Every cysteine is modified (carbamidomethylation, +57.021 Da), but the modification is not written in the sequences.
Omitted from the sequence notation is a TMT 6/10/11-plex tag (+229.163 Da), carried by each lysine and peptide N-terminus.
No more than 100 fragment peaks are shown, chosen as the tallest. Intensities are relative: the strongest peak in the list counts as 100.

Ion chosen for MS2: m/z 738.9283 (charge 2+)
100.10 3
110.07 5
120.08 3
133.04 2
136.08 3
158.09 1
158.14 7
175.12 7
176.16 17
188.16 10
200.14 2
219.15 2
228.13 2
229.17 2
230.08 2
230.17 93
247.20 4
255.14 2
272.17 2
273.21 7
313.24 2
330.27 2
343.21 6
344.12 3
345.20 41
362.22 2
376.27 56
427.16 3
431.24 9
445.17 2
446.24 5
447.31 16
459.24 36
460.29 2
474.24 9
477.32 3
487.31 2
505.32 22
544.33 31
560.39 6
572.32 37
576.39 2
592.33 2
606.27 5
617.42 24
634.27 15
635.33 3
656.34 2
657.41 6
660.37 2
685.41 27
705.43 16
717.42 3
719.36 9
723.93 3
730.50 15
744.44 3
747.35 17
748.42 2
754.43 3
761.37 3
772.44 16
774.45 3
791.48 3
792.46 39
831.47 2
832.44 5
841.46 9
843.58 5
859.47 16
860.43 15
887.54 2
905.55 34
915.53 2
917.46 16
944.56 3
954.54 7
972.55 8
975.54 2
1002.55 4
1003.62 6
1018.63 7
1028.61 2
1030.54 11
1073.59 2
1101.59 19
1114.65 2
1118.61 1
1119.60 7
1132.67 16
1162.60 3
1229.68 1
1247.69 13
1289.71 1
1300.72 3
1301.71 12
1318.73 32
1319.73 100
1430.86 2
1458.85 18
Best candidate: DECLLGLAK
Conf.: 0.99
Also possible: none close
Formula: C59[13C]8H115N13[15N]2O19S; Calculated mass: 1475.8423 Da; Precursor error: -0.2 ppm; Intensity explained: 35%; Bonds covered: 8 of 8; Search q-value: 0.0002
Peak annotations: 133.04 imm C(cam); 230.17 intact tag; 345.20 b1; 376.27 y1; 446.24 a2; 447.31 y2; 474.24 b2; 560.39 y3; 606.27 a3; 617.42 y4; 634.27 b3; 719.36 a4; 730.50 y5; 747.35 b4; 832.44 a5; 843.58 y6; 860.43 b5; 917.46 b6; 1002.55 a7; 1003.62 y7; 1030.54 b7; 1114.65 y8-H2O

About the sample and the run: Material from Nematostella vectensis was analysed. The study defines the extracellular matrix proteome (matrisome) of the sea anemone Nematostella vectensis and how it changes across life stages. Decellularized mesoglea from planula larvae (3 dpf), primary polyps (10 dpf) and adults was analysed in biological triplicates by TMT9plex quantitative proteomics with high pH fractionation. The sample: material: decellularized mesoglea (extracellular matrix). The proteins had been digested by trypsin. Spectra from Q Exactive.